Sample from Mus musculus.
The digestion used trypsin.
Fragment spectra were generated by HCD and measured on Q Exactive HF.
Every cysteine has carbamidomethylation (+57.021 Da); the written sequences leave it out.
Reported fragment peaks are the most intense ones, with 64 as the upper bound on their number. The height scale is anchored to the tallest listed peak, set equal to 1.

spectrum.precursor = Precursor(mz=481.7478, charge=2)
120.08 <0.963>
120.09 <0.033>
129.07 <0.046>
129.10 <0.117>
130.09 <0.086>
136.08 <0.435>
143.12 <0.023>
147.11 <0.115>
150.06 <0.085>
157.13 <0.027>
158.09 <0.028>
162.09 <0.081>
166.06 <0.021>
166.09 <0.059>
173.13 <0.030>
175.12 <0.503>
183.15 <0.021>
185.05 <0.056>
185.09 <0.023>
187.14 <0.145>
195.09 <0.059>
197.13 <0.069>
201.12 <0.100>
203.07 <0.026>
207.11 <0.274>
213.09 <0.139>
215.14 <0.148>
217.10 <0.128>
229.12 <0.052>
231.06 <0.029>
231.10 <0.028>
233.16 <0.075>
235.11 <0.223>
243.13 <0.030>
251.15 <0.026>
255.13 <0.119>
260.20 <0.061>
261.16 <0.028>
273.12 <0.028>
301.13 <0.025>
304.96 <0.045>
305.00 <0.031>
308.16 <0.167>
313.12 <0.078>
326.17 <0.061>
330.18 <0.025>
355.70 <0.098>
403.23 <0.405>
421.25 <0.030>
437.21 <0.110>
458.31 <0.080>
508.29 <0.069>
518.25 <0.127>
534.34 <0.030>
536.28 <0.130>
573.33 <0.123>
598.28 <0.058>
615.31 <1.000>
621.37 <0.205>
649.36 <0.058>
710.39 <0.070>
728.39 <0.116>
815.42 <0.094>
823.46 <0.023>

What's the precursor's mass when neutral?
The calculation (m/z − 1.00728) × 2 returns 961.481 Da.

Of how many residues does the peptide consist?
It contains 8 residues.

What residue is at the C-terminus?
R, that is, arginine.

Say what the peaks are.
175.12  y1+
403.23  y3+
518.25  y4+
615.31  y5+
308.16  y5++
728.39  y6+
815.42  y7+
235.11  b2+
158.09  y1-NH3+
273.12  y2-NH3+
598.28  y5-NH3+
217.10  b2-H2O+
330.18  b3-H2O+
207.11  a2+
173.13  int SI-CO
185.09  int PD-CO
201.12  int SI
213.09  int PD
229.12  int DL
326.17  int IPD
120.08  immonium F

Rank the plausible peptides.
{"FSIPDLDR": 0.99}

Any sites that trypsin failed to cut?
Count: 0.

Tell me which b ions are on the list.
b2.